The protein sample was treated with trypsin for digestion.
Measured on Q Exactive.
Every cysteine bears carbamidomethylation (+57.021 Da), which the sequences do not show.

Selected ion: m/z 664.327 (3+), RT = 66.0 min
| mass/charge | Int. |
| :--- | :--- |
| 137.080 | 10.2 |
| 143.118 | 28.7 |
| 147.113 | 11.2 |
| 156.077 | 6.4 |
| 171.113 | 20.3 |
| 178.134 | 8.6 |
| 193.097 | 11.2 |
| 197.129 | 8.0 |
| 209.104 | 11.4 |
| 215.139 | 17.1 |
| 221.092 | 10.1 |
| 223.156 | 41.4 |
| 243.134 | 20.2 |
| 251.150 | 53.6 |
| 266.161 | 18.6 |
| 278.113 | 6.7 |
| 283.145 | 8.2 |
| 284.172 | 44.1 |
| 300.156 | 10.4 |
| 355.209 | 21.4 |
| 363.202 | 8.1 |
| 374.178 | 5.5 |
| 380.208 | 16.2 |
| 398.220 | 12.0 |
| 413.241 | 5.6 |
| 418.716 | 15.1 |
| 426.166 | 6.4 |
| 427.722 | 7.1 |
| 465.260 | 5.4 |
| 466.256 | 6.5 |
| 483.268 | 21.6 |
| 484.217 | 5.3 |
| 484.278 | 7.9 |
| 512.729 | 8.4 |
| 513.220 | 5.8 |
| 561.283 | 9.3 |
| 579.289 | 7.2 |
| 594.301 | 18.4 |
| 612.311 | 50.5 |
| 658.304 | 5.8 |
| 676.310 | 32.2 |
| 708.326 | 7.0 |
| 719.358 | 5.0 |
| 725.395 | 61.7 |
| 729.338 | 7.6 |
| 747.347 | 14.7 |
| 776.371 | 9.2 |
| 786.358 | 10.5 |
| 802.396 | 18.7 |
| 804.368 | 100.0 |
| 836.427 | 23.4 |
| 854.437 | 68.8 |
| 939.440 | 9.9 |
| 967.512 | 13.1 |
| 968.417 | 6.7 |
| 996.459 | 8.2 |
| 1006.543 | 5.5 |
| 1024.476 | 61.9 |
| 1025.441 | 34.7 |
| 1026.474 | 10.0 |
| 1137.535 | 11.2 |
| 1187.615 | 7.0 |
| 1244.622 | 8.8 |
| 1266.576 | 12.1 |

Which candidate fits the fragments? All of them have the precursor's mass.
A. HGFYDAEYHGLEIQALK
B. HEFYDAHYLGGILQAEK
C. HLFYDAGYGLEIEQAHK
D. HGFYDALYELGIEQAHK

The answer is HLFYDAGYGLEIEQAHK, option C. b and y ions matched in the spectrum: 1 for A, 1 for B, 24 for C and 12 for D.

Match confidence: 99%
Annotation: 143.12 is GL-CO internal | 147.11 is y1 | 171.11 is GL internal | 193.10 is GY-CO internal | 209.10 is AH internal | 215.14 is LE-CO internal | 221.09 is GY internal | 223.16 is a2 | 243.13 is LE internal | 251.15 is b2 | 266.16 is y2-H2O | 278.11 is GYG internal | 284.17 is y2 | 300.16 is GLE internal | 355.21 is y3 | 363.20 is y6++ | 374.18 is b6++ | 380.21 is b3-H2O | 398.22 is b3 | 413.24 is GLEI internal | 418.72 is y7-H2O++ | 426.17 is FYD internal | 427.72 is y7++ | 465.26 is y4-H2O | 483.27 is y4 | 484.22 is b8++ | 512.73 is b9++ | 561.28 is b4 | 594.30 is y10++ | 612.31 is y5 | 658.30 is b5-H2O | 676.31 is b5 | 725.40 is y6 | 729.34 is b6-H2O | 747.35 is b6 | 776.37 is a7 | 786.36 is b7-H2O | 804.37 is b7 | 836.43 is y7-H2O | 854.44 is y7 | 967.51 is y8 | 1137.54 is b10 | 1187.62 is y10 | 1244.62 is y11 | 1266.58 is b11